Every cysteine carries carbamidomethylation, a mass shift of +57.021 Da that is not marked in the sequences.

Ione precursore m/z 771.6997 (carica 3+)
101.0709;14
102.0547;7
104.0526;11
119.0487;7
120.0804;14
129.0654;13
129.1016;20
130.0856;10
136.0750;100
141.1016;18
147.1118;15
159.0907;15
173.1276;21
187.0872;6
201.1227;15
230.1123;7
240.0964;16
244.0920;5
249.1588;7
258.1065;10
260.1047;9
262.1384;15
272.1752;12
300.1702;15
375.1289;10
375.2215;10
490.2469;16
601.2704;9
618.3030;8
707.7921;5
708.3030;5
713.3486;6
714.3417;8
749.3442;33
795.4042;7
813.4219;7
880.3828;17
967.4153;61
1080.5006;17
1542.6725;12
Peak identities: y1 = 147.11 | y2 = 262.14 | y3 = 375.22 | y4 = 490.25 | y5 = 618.30 | y6 = 749.34 | y7 = 880.38 | y8 = 967.42 | y9 = 1080.50 | b2 = 300.17 | b7 = 813.42 | y1-H2O = 129.10 | y1-NH3 = 130.09 | b7-H2O = 795.40 | a2 = 272.18 | int(LS-CO) = 173.13 | int(LS) = 201.12 | int(TQ) = 230.11 | int(EQ-H2O) = 240.10 | int(QD) = 244.09 | int(EQ) = 258.11 | int(MQ) = 260.10 | int(MQD) = 375.13 | Imm-Q = 101.07 | Imm-E = 102.05 | Imm-M = 104.05 | Imm-Y = 136.08 | Imm-W = 159.09
ID: IWTQQGVEQYLSMMQDLDK, probability 99%
Molecular formula: C101H157N25O33S2
Calculated mass: 2312.0817 Da
Precursor error: -1.9 ppm
Backbone bonds with an ion: 11 of 18
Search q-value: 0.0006
Stretches of unproven order: I1-W2, T3-V7, E8-Y10

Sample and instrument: Protease for the digest: trypsin. Instrument | Q Exactive. Fragment m/z values are singly charged equivalents where a charge could be assigned, and as recorded otherwise.